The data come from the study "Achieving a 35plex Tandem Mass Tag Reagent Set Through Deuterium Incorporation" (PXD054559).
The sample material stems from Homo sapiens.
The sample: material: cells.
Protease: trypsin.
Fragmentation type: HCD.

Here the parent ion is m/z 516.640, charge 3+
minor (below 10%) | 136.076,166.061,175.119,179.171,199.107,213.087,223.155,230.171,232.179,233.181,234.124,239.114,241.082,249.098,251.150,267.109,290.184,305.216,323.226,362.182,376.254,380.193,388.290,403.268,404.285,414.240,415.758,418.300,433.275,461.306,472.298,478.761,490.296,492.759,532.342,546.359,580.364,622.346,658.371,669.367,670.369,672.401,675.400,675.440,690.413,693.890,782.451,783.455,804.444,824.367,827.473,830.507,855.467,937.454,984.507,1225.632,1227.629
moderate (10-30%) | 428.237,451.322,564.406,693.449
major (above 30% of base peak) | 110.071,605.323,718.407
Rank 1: [TMTpro]-QGDIHELK[TMTpro]
Posterior probability: 0.99
Other candidates: none
Mods: a TMTpro tag on the N-terminus and a TMTpro tag on K8
Elemental formula: C56[13C]14H116N14[15N]4O20
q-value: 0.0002
Source protein: Keratin, type I cytoskeletal 23 (KRT23, Q9C075)
Residues: 284-291
Protein's organism: Homo sapiens
Precursor neutral mass: 1546.898 Da
Ions assigned: {"110.07": "immonium H", "605.32": "b3", "718.41": "b4", "451.32": "y1", "564.41": "y2", "693.45": "y3", "428.24": "b5^2+", "415.76": "y4^2+", "267.11": "internal HE", "251.15": "internal IH", "690.41": "a4", "492.76": "b6^2+", "433.28": "b1", "380.19": "internal IHE", "305.22": "intact tag", "830.51": "y4", "239.11": "internal HE-CO", "249.10": "internal HE-H2O", "223.16": "internal IH-CO", "855.47": "b5", "490.30": "b2", "675.44": "y3-H2O", "362.18": "internal IHE-H2O", "984.51": "b6", "827.47": "a5", "472.30": "y5^2+"}